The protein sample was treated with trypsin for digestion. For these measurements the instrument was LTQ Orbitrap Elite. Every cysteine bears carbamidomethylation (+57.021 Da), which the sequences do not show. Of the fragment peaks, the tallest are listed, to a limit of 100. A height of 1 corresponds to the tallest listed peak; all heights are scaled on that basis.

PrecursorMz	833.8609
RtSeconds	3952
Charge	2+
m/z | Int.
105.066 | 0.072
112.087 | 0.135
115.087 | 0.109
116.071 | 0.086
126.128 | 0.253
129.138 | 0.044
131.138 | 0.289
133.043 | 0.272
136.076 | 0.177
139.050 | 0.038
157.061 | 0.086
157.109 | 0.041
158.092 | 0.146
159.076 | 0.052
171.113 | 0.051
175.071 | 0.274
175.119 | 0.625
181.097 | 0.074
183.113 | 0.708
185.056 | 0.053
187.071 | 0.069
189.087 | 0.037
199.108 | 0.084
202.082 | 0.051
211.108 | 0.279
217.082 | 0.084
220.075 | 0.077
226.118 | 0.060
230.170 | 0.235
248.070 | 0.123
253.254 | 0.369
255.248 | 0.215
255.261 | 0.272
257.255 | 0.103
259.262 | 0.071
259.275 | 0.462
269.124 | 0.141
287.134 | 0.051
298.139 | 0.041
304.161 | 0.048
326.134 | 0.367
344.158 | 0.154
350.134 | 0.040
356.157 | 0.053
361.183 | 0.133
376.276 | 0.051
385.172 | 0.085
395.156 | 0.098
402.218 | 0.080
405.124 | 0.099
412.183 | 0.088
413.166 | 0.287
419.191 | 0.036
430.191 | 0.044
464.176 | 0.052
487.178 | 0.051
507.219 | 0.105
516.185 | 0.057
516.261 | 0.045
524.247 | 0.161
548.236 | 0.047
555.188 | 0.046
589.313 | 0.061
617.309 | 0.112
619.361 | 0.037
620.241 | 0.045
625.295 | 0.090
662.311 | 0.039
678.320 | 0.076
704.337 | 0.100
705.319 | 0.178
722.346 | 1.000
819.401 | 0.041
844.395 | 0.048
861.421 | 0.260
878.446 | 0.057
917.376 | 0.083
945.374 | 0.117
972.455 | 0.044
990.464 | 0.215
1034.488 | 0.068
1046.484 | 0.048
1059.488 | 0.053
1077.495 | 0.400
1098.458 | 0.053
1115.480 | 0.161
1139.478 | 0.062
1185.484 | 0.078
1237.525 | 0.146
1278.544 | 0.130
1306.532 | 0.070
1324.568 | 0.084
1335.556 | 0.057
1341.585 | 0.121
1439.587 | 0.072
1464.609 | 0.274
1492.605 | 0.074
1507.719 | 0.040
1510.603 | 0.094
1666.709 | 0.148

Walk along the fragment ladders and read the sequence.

At charge 2+, a precursor m/z of 833.8609 gives a neutral mass of 1665.707 Da.

y series (read from the C-terminus; start 19.018, water plus a proton):
y1 175.119: +156.101 = R
y2 304.161: +129.042 = E
y3 361.183: +57.022 = G
y4 524.247: +163.064 = Y
y5 625.295: +101.048 = T
y6 722.346: +97.051 = P
y7 878.446: +156.100 = R
y? 1341.585: +463.139 = a gap, left open
Step from the final y ion to the whole peptide (MH+): 325.13 = a gap, left open

b-ion ladder, read starting at the N-terminus, from a single proton (1.007):
b? 211.108: +210.101 = a gap, left open
b? 326.134: +115.026 = D
b? 413.166: +87.032 = S
b? 945.374: +532.208 = a gap, left open
b? 1306.532: +361.158 = a gap, left open
b? 1492.605: +186.073 = maybe W, or A + D, or E + G; order not shown
Delta (MH+ - H2O - last b): 156.10 = R

Given the precursor mass, the b ion at 413.166 and the y ion at 878.446 break bonds that are 376.11 apart: a gap, left open

What the steps support is [210.101 Da]DS[376.11 Da]RPTYGER; they leave the rest open.

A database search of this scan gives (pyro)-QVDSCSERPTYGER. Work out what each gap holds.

The gap of 210.101 is (pyro)-QV, calculated 210.100.
The gap of 376.11 is C(cam)SE, calculated 376.105.
Whole peptide: calculated 1665.705 Da, measured 1665.707.

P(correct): 99%
Peak annotations: 112.087 -> R-17 immonium, 133.043 -> C(cam) immonium, 136.076 -> Y immonium, 157.109 -> y1-18, 158.092 -> y1-17, 159.076 -> GE-28 internal, 171.113 -> PT-28 internal, 175.119 -> y1, 181.097 -> PT-18 internal, 183.113 -> a2, 187.071 -> GE internal, 189.087 -> SE-28 internal, 199.108 -> PT internal, 211.108 -> b2, 217.082 -> SE internal, 220.075 -> SC-28 internal, 248.070 -> SC internal, 287.134 -> y2-17, 298.139 -> a3, 304.161 -> y2, 326.134 -> b3, 344.158 -> y3-17, 350.134 -> YGE internal, 361.183 -> y3, 385.172 -> a4, 395.156 -> b4-18, 413.166 -> b4, 419.191 -> PTYG internal, 507.219 -> y4-17, 524.247 -> y4, 548.236 -> PTYGE internal, 555.188 -> b5-18, 625.295 -> y5, 704.337 -> y6-18, 705.319 -> y6-17, 722.346 -> y6, 861.421 -> y7-17, 878.446 -> y7, 917.376 -> a8, 945.374 -> b8, 990.464 -> y8-17, 1077.495 -> y9-17, 1237.525 -> y10-17, 1278.544 -> a11, 1306.532 -> b11, 1324.568 -> y11-17, 1341.585 -> y11, 1439.587 -> y12-17, 1464.609 -> a13, 1492.605 -> b13, 1666.709 -> precursor